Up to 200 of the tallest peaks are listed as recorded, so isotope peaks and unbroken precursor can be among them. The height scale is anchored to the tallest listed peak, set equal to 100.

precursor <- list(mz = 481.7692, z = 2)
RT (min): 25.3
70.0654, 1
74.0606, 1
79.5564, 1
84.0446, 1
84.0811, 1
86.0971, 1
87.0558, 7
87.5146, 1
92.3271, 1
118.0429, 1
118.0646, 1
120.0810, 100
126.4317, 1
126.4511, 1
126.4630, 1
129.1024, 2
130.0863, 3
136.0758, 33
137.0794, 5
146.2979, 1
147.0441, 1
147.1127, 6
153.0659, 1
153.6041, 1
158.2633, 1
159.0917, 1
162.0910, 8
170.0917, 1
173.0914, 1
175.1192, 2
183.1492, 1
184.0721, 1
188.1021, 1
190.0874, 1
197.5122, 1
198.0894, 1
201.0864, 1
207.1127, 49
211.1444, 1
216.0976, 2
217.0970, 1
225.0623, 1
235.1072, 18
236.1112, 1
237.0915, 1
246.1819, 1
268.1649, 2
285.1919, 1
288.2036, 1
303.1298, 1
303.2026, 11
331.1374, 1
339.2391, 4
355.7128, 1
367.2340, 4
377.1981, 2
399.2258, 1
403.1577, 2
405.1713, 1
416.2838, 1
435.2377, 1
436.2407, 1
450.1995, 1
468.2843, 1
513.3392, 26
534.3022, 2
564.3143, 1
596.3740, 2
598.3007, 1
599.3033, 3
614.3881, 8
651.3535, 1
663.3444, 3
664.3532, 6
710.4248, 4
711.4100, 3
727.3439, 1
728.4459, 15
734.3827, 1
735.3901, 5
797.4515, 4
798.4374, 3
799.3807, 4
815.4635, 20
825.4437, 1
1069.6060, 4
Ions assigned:
mz,ion
147.1127,y1
246.1819,y2
303.2026,y3
416.2838,y4
513.3392,y5
614.3881,y6
815.4635,y8
235.1072,b2
450.1995,b4
129.1024,y1-H2O
130.0863,y1-NH3
285.1919,y3-H2O
596.3740,y6-H2O
710.4248,y7-H2O
711.4100,y7-NH3
355.7128,y7-H2O 2+
797.4515,y8-H2O
798.4374,y8-NH3
399.2258,y8-H2O 2+
217.0970,b2-H2O
331.1374,b3-H2O
207.1127,a2
183.1492,PI-CO internal
188.1021,NT-CO internal
198.0894,NT-H2O internal
211.1444,PI internal
216.0976,NT internal
268.1649,PIG internal
303.1298,SNT internal
367.2340,PIGV internal
70.0654,immonium P
74.0606,immonium T
84.0811,immonium K-NH3
86.0971,immonium L/I
87.0558,immonium N
120.0810,immonium F
236.1112,b2 13C
What it could be: {"FSNTPIGVK": 0.99}
Mass error: +0.6 ppm; Bonds covered: 8 of 8; Taxon: Sordaria macrospora; Measured neutral mass: 961.524 Da; Order not shown by the fragments: none

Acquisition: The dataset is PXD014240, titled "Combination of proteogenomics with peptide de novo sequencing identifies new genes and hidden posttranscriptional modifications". Taxon: Sordaria macrospora. Experimental condition: strain: R19027 (wild type); genotype: wild type; genome: PRJNA391581; material: mycelium; time: 7 days; medium: BMM liquid medium; method: trypsin digestion, pH 8. Protease for the digest: trypsin.